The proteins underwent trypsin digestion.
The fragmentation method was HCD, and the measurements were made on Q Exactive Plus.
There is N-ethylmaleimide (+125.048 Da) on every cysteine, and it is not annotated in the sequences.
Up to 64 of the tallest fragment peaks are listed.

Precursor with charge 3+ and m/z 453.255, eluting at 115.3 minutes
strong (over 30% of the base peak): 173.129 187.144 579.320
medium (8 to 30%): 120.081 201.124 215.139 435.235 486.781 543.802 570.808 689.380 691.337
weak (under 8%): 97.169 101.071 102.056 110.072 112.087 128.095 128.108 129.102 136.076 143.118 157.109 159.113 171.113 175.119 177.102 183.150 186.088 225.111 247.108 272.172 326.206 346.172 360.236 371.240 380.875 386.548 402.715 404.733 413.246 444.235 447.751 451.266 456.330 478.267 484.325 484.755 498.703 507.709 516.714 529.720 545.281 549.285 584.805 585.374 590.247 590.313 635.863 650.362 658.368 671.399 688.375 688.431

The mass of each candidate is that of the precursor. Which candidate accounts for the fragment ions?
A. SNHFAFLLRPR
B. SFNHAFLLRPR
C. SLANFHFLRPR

C, which is SLANFHFLRPR. The b and y ion matches total 4 for A, 4 for B and 8 for C.

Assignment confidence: very high, 99%
Assignments:
- y9^2+, 579.320
- a2, 173.129
- imm F, 120.081
- b2, 201.124
- y9-17^2+, 570.808
- y7^2+, 486.781
- y1, 175.119
- imm H, 110.072
- y6^2+, 413.246
- y9^3+, 386.548
- y10^2+, 635.863
- y6-17^2+, 404.733
- imm R-17, 112.087
- y2, 272.172
- internal AN, 186.088
- y1-18, 157.109
- y5, 688.431
- y5-17, 671.399
- y7-17^2+, 478.267